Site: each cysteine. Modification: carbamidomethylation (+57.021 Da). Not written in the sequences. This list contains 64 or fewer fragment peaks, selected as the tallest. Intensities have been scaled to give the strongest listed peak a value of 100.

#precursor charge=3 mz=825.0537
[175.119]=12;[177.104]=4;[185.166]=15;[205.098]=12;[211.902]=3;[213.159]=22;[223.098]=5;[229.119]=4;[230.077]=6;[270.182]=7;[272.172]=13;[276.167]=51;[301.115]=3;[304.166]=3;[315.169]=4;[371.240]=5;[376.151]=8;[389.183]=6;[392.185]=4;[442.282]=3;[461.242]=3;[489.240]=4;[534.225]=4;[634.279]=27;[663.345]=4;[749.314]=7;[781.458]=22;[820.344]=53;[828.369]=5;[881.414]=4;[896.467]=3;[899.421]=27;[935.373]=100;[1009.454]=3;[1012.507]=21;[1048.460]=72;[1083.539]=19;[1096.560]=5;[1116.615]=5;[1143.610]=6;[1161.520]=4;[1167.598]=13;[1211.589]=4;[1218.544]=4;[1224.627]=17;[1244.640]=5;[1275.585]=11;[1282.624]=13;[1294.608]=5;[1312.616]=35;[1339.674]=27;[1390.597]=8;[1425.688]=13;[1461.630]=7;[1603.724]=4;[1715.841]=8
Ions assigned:
175.119: y1 +R
276.167: y2 +T
634.279: y5 +NED
749.314: y6 +D
820.344: y7 +A
935.373: y8 +D
1048.460: y9 +I
1161.520: y10 +I
1218.544: y11 +G
1275.585: y12 +G
1390.597: y13 +N[Deamidated]
1461.630: y14 +A
205.098: b2 +FG
304.166: b3 +V
828.369: b7
899.421: b8 +A
1012.507: b9 +I
1083.539: b10 +A
1312.616: b13 +N[Deamidated]GG
1425.688: b14 +I
881.414: b8-H2O
1294.608: b13-H2O
177.104: a2
229.119: int. ID
230.077: int. DN
301.115: int. ADN
Sequence: FGVQCVHAIAN[Deamidated]GGIIDADNEDTR - high
Modified residues: deamidation on N11; Formula: C103H161N31O38S; Cleavages seen: 16 of 22; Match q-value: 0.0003; Order not shown by the fragments: F1-G2, Q4-H7, N19-D21

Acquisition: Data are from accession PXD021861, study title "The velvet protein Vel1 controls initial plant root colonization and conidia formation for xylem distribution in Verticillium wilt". Source organism: Verticillium dahliae JR2. The study characterises the four velvet proteins of the plant-pathogenic fungus Verticillium dahliae (Vel1, Vel2, Vel3, Vos1) in development, secondary metabolism and tomato infection. For the proteomics part, GFP-tagged velvet proteins were affinity-purified from vegetative mycelium with GFP-Trap beads and compared with free GFP and wild-type controls to find interaction partners. Sample conditions: strain: JR2; material: mycelium; medium: potato dextrose medium; time: 72 h growth; extract: GFP-Trap affinity pull-down. The digestion used trypsin. Tandem mass spectra were obtained on Q Exactive HF. These are deconvoluted peaks, so an ion of higher charge, the precursor included, can appear at its 1+ m/z.